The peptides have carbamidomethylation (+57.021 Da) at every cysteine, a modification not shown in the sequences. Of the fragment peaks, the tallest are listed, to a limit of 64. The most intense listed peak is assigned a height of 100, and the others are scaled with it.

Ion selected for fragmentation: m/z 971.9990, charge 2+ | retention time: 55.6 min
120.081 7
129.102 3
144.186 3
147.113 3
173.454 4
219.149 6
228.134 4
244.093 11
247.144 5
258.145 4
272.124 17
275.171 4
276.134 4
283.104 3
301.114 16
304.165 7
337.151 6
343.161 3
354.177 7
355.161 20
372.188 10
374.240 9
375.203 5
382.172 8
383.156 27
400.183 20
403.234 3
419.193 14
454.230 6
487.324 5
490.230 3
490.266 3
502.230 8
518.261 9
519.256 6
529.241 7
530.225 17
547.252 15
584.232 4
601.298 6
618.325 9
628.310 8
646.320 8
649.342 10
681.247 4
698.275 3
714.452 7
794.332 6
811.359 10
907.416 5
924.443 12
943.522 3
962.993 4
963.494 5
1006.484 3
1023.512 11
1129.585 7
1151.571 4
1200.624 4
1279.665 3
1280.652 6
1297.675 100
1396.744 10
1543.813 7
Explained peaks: 147.113 (y1); 275.171 (y2); 374.240 (y3); 487.324 (y4); 714.452 (y6); 943.522 (y8); 1129.585 (y10); 1200.624 (y11); 1297.675 (y12); 649.342 (y12++); 1396.744 (y13); 1543.813 (y14); 244.093 (b2); 301.114 (b3); 400.183 (b4); 547.252 (b5); 646.320 (b6); 129.102 (y1-H2O); 258.145 (y2-NH3); 1279.665 (y12-H2O); 1280.652 (y12-NH3); 283.104 (b3-H2O); 382.172 (b4-H2O); 383.156 (b4-NH3); 529.241 (b5-H2O); 530.225 (b5-NH3); 628.310 (b6-H2O); 372.188 (a4); 519.256 (a5); 618.325 (a6); 962.993 (precursor-H2O++); 219.149 (internal-VF-CO); 228.134 (internal-NL); 247.144 (internal-VF); 272.124 (internal-DGV); 304.165 (internal-GVF); 343.161 (internal-DNL); 355.161 (internal-PAGE); 403.234 (internal-GVFV); 419.193 (internal-DGVF); 584.232 (internal-PAGEND); 120.081 (imm. F); 963.494 (precursor-H2O++ isotope)
Peptide candidates:
- QDGVFVPAGENDNLIVQK [99%]
Theoretical neutral mass: 1941.9796 Da
Precursor error: +2.0 ppm
Share of listed intensity explained: 79%
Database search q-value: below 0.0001
From protein: Phosphate ABC transporter, periplasmic phosphate-binding protein PstS (pstS, A0AA86AQI7)
Residues: 208-225
Taxon: Sulfurospirillum multivorans
Measured neutral mass: 1941.983 Da
Order not fixed by the main ion series: Q1-D2, G9-E10, N11-D12, N13-L14

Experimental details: Species listed for the study: Sulfurospirillum multivorans and Sulfurospirillum cavolei NBRC 109482. Digested with trypsin. Mass spectrometer Orbitrap Fusion, fragmentation HCD.